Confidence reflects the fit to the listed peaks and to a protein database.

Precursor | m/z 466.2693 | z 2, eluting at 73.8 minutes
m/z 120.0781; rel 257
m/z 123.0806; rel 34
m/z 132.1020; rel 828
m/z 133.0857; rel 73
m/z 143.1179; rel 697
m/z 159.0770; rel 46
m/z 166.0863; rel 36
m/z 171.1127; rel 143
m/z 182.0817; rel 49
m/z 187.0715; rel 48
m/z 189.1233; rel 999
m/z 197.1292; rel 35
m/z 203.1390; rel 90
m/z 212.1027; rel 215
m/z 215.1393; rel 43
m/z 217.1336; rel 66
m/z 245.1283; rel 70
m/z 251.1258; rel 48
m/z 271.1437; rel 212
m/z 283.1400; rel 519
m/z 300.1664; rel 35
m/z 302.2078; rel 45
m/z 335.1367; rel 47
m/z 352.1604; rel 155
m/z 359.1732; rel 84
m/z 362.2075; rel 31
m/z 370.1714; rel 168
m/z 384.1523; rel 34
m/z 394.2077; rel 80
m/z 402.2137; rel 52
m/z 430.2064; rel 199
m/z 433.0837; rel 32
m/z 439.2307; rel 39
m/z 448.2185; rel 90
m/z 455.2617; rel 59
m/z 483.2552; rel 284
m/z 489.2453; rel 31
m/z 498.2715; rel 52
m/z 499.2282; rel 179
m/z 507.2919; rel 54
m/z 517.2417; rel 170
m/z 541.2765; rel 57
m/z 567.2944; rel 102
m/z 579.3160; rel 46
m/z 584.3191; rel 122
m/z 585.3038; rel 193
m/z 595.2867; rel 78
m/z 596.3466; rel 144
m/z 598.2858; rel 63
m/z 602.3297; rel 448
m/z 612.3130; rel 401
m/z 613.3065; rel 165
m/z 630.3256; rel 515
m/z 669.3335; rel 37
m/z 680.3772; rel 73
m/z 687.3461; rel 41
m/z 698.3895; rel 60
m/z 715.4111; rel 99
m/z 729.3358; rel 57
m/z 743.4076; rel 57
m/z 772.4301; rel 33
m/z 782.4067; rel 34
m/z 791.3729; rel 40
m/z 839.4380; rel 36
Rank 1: FPNASLIGL, probability 99%
Modifications: none; Chemical formula: C44H70N10O12; Precursor mass error: +7.1 ppm; Explained intensity: 60%; Cleavages seen: 7 of 8; Stretches of unproven order: F1-P2
Assignments: y2+ (189.1233) | y1+ (132.1020) | internal PNA (283.1400) | b6+ (630.3256) | a6+ (602.3297) | b6-H2O+ (612.3130) | internal PNASL (483.2552) | internal PN (212.1027) | b4+ (430.2064) | b5-H2O+ (499.2282) | b5+ (517.2417) | internal PNAS (370.1714) | y2-H2O+ (171.1127) | a7+ (715.4111) | b3+ (359.1732) | b2+ (245.1283) | a2+ (217.1336) | b7+ (743.4076) | a4+ (402.2137) | internal AS (159.0770) | y3+ (302.2078) | a5+ (489.2453)

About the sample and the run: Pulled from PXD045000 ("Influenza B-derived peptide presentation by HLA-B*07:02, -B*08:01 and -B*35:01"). Species of origin: Homo sapiens. The sample: strain: C1R.B*35:01; material: B-lymphoblastoid cells; genotype: transfected with HLA-B*35:01; treatment: uninfected; extract: HLA class I peptides immunopurified with W6/32 antibody; fraction: pool 4. No enzymatic digestion preceded the measurement of these peptides. The peptides were measured on Q Exactive.